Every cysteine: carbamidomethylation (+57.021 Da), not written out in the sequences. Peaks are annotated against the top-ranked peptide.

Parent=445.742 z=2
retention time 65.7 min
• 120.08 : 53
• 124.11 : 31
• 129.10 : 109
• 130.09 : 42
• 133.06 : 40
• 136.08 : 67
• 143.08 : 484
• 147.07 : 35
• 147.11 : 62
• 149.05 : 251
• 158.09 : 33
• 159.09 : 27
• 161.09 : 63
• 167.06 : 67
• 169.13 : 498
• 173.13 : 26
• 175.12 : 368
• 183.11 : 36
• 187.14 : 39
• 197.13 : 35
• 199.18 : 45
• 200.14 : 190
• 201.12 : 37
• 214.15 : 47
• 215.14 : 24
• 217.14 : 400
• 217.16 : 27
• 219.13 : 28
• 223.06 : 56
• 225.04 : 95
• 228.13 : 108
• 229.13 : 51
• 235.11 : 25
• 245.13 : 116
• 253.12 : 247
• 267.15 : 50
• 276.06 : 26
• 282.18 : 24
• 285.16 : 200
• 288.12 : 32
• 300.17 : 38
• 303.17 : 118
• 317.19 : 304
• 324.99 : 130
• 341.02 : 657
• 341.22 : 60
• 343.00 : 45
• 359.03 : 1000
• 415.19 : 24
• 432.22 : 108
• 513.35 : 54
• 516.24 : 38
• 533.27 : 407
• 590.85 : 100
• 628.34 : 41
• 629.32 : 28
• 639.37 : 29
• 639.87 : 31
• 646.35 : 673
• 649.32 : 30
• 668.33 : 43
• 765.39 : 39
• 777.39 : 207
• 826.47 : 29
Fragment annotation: 175.12 is y1, 317.19 is y3, 432.22 is y4, 533.27 is y5, 646.35 is y6, 777.39 is y7, 245.13 is b2, 158.09 is y1-NH3, 229.13 is y2-NH3, 300.17 is y3-NH3, 415.19 is y4-NH3, 516.24 is y5-NH3, 628.34 is y6-H2O, 629.32 is y6-NH3, 217.14 is a2, 288.12 is internal-TDA
First choice: LMITDAAR
Est. probability: 99%
PTMs: none | Elemental formula: C37H67N11O12S | Explained intensity: 34% | Cleavages seen: 6 of 7 | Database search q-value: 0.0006 | Source protein: Microtubule-associated protein 1B (MAP1B, P46821) | Position in protein: 126-133 | Protein's organism: Homo sapiens | Measured neutral mass: 889.469 Da | Order not shown by the fragments: none

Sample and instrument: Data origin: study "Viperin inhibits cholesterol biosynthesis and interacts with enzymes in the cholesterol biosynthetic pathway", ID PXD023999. Species: Homo sapiens. Protease: trypsin. Acquired on Orbitrap Fusion with HCD.